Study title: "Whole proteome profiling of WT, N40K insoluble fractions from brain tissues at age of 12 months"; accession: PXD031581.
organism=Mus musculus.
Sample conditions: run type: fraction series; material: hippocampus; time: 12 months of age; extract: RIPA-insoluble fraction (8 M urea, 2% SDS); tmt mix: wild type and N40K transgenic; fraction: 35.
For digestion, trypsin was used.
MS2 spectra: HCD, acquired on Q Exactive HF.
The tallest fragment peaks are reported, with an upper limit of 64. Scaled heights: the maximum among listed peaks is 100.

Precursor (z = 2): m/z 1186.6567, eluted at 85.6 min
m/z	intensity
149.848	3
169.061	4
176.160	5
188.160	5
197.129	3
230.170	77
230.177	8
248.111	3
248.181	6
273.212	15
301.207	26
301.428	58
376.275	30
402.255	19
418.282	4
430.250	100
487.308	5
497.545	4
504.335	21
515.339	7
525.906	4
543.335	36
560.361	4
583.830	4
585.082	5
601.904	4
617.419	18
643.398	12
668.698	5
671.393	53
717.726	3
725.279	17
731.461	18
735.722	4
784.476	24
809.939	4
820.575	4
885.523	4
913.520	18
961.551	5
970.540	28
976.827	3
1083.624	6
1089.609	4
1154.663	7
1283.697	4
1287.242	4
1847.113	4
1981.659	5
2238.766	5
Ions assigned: 376.275 y1; 504.335 y2; 617.419 y3; 731.461 y4; 961.551 y6; 1089.609 y7; 301.207 b1; 430.250 b2; 543.335 b3; 671.393 b4; 784.476 b5; 913.520 b6; 970.540 b7; 1083.624 b8; 1154.663 b9; 1283.697 b10; 487.308 y2-17; 273.212 a1; 402.255 a2; 515.339 a3; 643.398 a4; 885.523 a6; 230.170 cleaved tag
Putative peptide: [TMT6plex]-AEIQLEGIAEQTENLQK[TMT6plex]
Confidence: 0.99
Runners-up: none close
Modifications: a TMT 6/10/11-plex tag on the N-terminus and a TMT 6/10/11-plex tag on K17 | Precursor error: -0.5 ppm | Matched intensity: 75% | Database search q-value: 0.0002 | Source protein: Laminin subunit alpha-1 (Lama1, P19137) | Species: Mus musculus | Observed mass: 2371.299 Da | Order taken from the database: T12-E13